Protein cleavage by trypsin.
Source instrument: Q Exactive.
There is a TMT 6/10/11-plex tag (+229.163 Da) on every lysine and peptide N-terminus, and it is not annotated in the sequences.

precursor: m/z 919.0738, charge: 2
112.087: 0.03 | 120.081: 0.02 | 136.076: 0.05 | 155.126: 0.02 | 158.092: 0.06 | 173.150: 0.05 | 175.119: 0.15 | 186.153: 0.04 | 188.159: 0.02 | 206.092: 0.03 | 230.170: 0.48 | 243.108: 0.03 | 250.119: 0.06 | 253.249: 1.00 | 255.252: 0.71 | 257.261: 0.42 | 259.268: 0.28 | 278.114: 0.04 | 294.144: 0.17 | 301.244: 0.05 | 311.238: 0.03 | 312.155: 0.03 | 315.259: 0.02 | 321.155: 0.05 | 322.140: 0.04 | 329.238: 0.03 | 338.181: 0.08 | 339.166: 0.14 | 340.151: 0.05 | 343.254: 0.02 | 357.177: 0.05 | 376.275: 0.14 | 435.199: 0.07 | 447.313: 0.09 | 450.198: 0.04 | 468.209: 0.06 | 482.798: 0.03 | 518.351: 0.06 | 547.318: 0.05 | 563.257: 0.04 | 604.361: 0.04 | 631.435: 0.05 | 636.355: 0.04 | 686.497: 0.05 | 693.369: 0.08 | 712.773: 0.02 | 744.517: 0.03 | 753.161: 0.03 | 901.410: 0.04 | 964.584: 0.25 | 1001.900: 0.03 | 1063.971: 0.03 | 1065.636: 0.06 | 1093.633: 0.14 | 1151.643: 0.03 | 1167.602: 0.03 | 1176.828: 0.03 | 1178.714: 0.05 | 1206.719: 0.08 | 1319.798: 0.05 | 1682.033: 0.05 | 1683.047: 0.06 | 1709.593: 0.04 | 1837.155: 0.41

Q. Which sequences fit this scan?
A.
- VKYDELLAAK - secure, 99%

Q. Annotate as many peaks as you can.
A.
- 376.275: y1
- 447.313: y2
- 518.351: y3
- 631.435: y4
- 744.517: y5
- 1151.643: y8
- 329.238: b1
- 686.497: b2
- 964.584: b4
- 1093.633: b5
- 547.318: b5++
- 1206.719: b6
- 1319.798: b7
- 301.244: a1
- 1065.636: a5
- 1178.714: a6
- 136.076: imm Y
- 230.170: whole tag

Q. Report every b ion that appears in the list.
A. b1, b2, b4, b5, b6 and b7.

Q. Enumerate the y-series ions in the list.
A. y1, y2, y3, y4, y5 and y8.